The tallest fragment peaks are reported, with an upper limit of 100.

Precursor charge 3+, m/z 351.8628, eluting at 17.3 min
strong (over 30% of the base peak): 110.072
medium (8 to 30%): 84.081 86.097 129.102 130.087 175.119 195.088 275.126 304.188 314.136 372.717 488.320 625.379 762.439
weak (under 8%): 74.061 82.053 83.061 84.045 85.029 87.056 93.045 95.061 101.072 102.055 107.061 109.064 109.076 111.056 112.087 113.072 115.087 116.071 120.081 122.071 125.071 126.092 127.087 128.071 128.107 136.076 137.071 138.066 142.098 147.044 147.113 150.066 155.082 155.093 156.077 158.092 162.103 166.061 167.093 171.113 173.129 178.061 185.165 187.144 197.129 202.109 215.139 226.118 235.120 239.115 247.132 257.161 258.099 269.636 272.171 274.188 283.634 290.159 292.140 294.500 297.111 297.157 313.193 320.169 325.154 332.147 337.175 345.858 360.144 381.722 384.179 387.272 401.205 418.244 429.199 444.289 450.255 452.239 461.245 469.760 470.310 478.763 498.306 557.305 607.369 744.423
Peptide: PGHHHTLVR
Confidence: firm, 99%
Molecular formula: C46H72N18O11; Theoretical neutral mass: 1052.5628 Da; Share of listed intensity explained: 64%; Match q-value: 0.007; Protein: Serine/threonine-protein kinase HRK1 (HRK1, Q08732); Residues: 740-748; Organism: Saccharomyces cerevisiae; Precursor neutral mass: 1052.567 Da; Cleavage: one end was not made by the enzyme; Residues whose order the peaks leave open: none
Peak identities: 110.07: imm. H, 175.12: y1, 488.32: y4, 625.38: y5, 86.10: imm. L/I, 195.09: internal-GH, 275.13: internal-HH, 304.19: y5-H2O²⁺, 762.44: y6, 372.72: y6-H2O²⁺, 387.27: y3, 381.72: y6²⁺, 607.37: y5-H2O, 292.14: b3, 167.09: internal-GH-CO, 313.19: y5²⁺, 127.09: a2, 74.06: imm. T, 274.19: y2, 401.21: a4, 247.13: internal-HH-CO, 239.12: internal-HT, 155.08: b2, 257.16: y2-NH3, 345.86: p-H2O³⁺, 158.09: y1-NH3, 332.15: internal-GHH, 215.14: internal-TL, 744.42: y6-H2O, 112.09: imm. R-NH3, 187.14: internal-TL-CO, 429.20: b4, 197.13: internal-TL-H2O, 478.76: y8²⁺, 469.76: y8-H2O²⁺, 470.31: y4-H2O, 137.07: b2-H2O, 283.63: b5²⁺, 450.26: y7²⁺, 325.15: b6-H2O²⁺

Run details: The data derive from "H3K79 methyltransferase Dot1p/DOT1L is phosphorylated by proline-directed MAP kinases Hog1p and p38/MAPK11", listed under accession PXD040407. The sample was obtained from Saccharomyces cerevisiae. The study maps sites on the H3K79 methyltransferase Dot1p that are phosphorylated by the MAP kinase Hog1p, using in vitro kinase assays with dead-kinase controls (Hog1p-K52R, Hog1p-D144A) to rule out co-purified kinases. This entry holds one run: Dot1p purified from a yeast hog1 slt2 double-knockout strain. Proteins were subjected to digestion with trypsin. The instrument in this experiment was Q Exactive HF.